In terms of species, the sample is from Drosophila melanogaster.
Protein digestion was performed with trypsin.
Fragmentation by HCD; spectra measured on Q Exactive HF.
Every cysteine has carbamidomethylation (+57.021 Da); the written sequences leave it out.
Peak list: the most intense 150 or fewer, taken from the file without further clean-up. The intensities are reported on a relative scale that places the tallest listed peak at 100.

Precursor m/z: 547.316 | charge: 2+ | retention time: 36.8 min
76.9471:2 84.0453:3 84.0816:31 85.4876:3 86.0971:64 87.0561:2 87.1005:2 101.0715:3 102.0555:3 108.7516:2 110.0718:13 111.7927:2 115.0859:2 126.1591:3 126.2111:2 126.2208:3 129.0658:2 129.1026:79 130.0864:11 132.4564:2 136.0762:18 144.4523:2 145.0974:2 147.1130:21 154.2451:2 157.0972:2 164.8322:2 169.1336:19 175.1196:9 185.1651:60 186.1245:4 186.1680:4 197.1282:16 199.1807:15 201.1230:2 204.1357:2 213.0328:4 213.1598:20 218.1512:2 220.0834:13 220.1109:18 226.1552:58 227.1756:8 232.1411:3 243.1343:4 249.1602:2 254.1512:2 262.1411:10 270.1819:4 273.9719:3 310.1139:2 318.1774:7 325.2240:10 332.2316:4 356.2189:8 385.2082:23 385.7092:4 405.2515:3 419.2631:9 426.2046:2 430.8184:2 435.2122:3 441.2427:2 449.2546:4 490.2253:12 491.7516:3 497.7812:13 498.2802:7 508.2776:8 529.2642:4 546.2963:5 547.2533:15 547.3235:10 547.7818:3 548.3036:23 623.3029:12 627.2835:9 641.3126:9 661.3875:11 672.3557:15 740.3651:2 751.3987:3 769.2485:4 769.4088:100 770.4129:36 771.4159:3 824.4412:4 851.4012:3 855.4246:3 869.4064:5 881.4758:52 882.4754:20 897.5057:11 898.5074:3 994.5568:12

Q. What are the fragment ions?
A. y1-H2O 129.1026, imm. L/I 86.0971, a2 185.1651, y8 881.4758, imm. K-NH3 84.0816, y1 147.1130, y8 isotope 882.4754, b2 213.1598, imm. Y 136.0762, y9^2+ 497.7812, y9 994.5568, y1-NH3 130.0864, y6 661.3875, y4 419.2631, y9^2+ isotope 498.2802, b3 270.1819, y7 824.4412, y3 332.2316, a2 isotope 186.1680, imm. E-H2O 84.0453, imm. E 102.0555, y8^2+ 441.2427, imm. L/I isotope 87.1005

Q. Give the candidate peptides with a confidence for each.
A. VLGYIESGKK
Confidence: probable
Other contenders: -
Apparently also in the isolation window: LLELHGDGGGK, charge 2, m/z 548.29; its peaks: y2 204.1357, b2 227.1756, y4 318.1774, b3 356.2189, y6 490.2253, y7 627.2835, y8 740.3651, y9 869.4064